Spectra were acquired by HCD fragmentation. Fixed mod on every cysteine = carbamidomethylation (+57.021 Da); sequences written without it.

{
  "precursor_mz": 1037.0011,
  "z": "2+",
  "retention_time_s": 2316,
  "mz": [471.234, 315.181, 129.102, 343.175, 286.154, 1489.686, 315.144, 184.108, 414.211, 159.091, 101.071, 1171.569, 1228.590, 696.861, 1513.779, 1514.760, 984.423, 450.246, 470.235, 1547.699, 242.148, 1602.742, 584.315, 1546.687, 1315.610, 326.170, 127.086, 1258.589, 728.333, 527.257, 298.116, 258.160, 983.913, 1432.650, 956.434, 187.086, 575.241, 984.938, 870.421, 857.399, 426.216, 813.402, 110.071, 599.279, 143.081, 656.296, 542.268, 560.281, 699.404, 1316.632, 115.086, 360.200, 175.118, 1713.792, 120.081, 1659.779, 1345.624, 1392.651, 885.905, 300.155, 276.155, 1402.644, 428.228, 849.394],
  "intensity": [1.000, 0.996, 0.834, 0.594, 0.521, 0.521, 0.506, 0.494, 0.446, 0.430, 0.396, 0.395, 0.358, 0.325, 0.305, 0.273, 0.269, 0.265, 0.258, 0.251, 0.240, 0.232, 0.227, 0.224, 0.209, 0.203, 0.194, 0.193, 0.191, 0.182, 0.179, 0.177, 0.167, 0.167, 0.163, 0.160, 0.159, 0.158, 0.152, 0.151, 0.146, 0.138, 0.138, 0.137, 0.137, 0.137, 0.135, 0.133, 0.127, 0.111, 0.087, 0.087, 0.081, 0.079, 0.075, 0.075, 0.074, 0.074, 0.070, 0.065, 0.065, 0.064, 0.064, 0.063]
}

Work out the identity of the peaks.
470.235	y4
527.257	y5
656.296	y6
870.421	y8
1228.590	y11
1315.610	y12
1402.644	y13
1489.686	y14
1546.687	y15
1659.779	y16
286.154	b2
414.211	b3
584.315	b5
885.905	y17-NH3²⁺
258.160	a2
300.155	internal-LEG
428.228	internal-WQL
101.071	imm(Q)
110.071	imm(H)
120.081	imm(F)
159.091	imm(W)
1547.699	y15 iso1

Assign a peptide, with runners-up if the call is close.
- VWQLGSSSPNFTLEGHEKG (99%)

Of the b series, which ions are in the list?
b2, b3 and b5.

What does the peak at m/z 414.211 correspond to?
m/z 414.211 is assigned as b3, that is, the first 3 residues (VWQ), charge 1+.

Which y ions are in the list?
y4, y5, y6, y8, y11, y12, y13, y14, y15 and y16.